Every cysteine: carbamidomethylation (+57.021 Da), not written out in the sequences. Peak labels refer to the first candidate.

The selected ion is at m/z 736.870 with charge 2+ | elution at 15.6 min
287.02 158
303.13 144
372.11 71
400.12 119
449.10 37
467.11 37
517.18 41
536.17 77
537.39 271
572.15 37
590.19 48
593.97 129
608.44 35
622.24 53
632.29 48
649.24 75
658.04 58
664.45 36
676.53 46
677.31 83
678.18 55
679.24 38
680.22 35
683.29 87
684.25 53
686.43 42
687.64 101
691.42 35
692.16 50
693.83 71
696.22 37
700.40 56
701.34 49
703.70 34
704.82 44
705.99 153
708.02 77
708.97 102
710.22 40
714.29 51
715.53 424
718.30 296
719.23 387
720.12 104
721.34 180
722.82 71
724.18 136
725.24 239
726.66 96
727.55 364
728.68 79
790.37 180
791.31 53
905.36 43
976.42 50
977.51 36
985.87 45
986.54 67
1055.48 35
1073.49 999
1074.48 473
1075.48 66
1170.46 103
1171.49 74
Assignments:
y2	303.13
y4	517.18
y5	632.29
y6	719.23
y7	790.37
y8	905.36
y9	976.42
y10	1073.49
y10++	537.39
y11++	593.97
y13++	686.43
b3	287.02
b4	400.12
b7	683.29
b12	1170.46
y13-H2O++	677.31
a4	372.11
p-H2O++	727.55
y6 isotope	720.12
y7 isotope	791.31
y9 isotope	977.51
y10 isotope	1074.48
b12 isotope	1171.49
Shortlist:
1. TGQIPADASDVDKR, very high
Modifications: none; Theoretical neutral mass: 1471.7267 Da; Matched intensity: 55%; Backbone bonds with an ion: 10 of 13; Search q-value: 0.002; Taxon: Vibrio cholerae; Precursor neutral mass: 1471.725 Da

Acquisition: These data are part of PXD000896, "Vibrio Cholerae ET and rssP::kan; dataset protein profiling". The sample was prepared from Vibrio cholerae. Pooled culture supernatants (20 µg protein) run on 10% Bis-Tris gel, cut into ten segments, reduced, alkylated, trypsin-digested; nanoLC-MS/MS on NanoAcquity with LTQ Orbitrap Velos, data-dependent top-15 acquisition. Sample conditions: strain: N16961 (El Tor O1); material: culture supernatant; genotype: rssP::kan (rhombosortase VC1981 insertion mutant); medium: LB broth; fraction: gel segment 10. The digest was prepared with trypsin. Spectrometer: LTQ Orbitrap Velos. MS2 resolution: low (0.5 m/z tolerance).